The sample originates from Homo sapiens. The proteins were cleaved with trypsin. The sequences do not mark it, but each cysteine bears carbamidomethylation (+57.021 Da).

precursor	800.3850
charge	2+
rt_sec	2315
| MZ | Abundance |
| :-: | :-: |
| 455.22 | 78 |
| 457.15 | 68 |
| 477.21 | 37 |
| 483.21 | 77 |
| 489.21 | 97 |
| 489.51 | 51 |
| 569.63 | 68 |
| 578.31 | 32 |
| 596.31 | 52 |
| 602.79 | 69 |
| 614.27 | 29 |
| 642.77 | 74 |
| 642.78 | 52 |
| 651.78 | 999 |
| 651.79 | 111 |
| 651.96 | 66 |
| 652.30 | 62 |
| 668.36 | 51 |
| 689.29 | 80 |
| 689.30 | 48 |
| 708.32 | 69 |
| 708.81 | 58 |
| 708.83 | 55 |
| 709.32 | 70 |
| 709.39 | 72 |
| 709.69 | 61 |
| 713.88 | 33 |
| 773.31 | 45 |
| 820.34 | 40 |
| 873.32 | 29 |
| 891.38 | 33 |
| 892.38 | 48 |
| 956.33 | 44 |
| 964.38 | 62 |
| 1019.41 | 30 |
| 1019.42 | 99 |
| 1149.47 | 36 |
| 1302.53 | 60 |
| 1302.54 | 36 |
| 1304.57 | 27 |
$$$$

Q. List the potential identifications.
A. {"ALLPGEGAAMAEY[Phospho]VK": "near certain, 99%"}

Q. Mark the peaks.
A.
  489.21 y3
  642.77 y12-H2O++
  651.78 y12++
  689.29 y5
  708.32 y13++
  709.39 b8
  820.34 y6
  891.38 y7
  1019.42 y9
  1302.54 y12

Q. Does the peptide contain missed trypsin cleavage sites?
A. No site was missed.

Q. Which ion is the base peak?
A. The ion y12++ gives the peak at m/z 651.78; it corresponds to the last 12 residues (PGEGAAMAEYVK), charge 2+.